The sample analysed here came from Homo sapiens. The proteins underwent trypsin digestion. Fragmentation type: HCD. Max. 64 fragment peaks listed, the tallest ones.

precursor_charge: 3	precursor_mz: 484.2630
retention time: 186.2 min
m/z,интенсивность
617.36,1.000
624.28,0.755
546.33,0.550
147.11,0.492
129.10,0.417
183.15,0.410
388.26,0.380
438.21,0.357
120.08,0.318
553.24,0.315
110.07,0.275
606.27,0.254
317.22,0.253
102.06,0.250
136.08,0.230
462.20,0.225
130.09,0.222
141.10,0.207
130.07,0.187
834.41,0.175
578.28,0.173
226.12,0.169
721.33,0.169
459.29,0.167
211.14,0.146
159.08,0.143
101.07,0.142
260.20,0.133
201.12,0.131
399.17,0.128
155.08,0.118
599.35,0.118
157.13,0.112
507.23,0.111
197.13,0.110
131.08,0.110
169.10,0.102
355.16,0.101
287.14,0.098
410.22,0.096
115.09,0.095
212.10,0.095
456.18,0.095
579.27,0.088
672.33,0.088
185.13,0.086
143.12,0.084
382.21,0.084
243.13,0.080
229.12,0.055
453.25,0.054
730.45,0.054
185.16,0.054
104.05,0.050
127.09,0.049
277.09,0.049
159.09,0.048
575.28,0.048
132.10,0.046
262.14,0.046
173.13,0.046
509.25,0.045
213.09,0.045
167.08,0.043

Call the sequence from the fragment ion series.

Precursor (3+) at m/z 484.2630: neutral mass 1449.767 Da.

Starting from water plus a proton (19.018), the y series reads from the C-terminus:
y1 147.11: +128.09 = K
y2 260.20: +113.09 = L/I
y3 317.22: +57.02 = G
y4 388.26: +71.04 = A
y5 459.29: +71.03 = A
y6 546.33: +87.04 = S
y7 617.36: +71.03 = A
y8 730.45: +113.09 = L/I
From: last y ion; to: whole peptide (MH+); difference: 720.32 = an open gap

b series, read from the N-terminus, starting from a proton (1.007):
b2 169.10: +168.09 = a gap (could be A + P, in either order)
b3 226.12: +57.02 = G
b5 509.25: +283.13 = a gap (could be P + W, in either order)
b6 624.28: +115.03 = D
b7 721.33: +97.05 = P
b8 834.41: +113.08 = L/I

Combined: [168.09]G[283.13]DPLASAAGLK. These steps give only the mass of each gap. Any L could be I.

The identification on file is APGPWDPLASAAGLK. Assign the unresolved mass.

Gap 168.09 -> AP (168.090)
Gap 283.13 -> PW (283.132)
Peptide mass: 1449.762 Da (calculated).

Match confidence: 0.99
Ion assignments:
  127.09 int(PG-CO)
  129.10 y1-H2O+
  130.09 y1-NH3+
  131.08 int(AS-CO)
  141.10 a2+
  147.11 y1+
  155.08 int(PG)
  157.13 int(LA-CO)
  159.08 int(AS)
  159.09 imm. W
  169.10 b2+
  183.15 int(PL-CO)
  185.13 int(LA)
  211.14 int(PL)
  213.09 int(DP)
  226.12 b3+
  260.20 y2+
  287.14 int(SAAG)
  317.22 y3+
  388.26 y4+
  399.17 int(PWD)
  438.21 int(PGPW)
  456.18 int(GPWD)
  459.29 y5+
  509.25 b5+
  546.33 y6+
  553.24 int(PGPWD)
  599.35 y7-H2O+
  606.27 b6-H2O+
  617.36 y7+
  624.28 b6+
  721.33 b7+
  730.45 y8+
  834.41 b8+